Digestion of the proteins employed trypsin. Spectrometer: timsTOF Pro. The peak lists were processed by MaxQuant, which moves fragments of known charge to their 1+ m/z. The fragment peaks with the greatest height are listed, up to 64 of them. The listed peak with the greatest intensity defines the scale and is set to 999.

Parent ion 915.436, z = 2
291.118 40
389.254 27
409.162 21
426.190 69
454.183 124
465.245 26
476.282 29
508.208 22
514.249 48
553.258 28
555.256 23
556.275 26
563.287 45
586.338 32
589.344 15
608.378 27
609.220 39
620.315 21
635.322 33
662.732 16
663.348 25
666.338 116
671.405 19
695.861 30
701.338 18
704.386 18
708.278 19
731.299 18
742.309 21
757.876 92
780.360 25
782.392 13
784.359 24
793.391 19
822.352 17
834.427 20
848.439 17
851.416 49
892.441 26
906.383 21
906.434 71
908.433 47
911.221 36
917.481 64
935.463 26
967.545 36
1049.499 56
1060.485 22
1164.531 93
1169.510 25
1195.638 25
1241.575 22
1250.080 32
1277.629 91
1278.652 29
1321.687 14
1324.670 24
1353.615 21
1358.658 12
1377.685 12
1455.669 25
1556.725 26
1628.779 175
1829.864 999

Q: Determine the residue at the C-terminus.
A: Arginine, written R.

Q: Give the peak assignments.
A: 389.254 -> y3; 454.183 -> b4; 465.245 -> internal HVLD; 476.282 -> y4; 553.258 -> b5; 666.338 -> b6; 848.439 -> y7; 906.434 -> precursor-18^2; 935.463 -> y8; 1049.499 -> y9; 1164.531 -> y10; 1277.629 -> y11; 1358.658 -> y12-18; 1829.864 -> precursor

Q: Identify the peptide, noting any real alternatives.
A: MANHVLDNSGEWSLTR
Certainty: 99%

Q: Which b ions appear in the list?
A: b4, b5 and b6.